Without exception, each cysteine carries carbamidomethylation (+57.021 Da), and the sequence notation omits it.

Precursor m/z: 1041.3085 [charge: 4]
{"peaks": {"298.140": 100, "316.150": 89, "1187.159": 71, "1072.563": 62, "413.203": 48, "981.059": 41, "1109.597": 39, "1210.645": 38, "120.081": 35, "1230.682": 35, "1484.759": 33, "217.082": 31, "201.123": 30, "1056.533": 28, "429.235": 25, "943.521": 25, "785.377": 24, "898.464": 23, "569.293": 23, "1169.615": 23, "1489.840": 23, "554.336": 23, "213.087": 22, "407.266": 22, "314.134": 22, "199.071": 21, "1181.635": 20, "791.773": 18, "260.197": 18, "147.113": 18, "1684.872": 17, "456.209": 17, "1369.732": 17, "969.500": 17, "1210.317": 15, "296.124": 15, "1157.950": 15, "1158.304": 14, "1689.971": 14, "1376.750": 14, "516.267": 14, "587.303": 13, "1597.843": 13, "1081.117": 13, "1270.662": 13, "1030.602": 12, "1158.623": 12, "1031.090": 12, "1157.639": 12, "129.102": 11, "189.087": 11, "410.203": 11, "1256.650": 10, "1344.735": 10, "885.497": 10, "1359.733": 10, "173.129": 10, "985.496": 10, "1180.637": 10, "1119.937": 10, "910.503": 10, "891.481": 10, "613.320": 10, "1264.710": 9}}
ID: none found
Precursor neutral mass: 4161.205 Da

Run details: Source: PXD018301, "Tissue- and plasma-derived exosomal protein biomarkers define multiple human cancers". Species listed for the study: Homo sapiens and Mus musculus. The sample was digested using trypsin. Fragmentation method: HCD.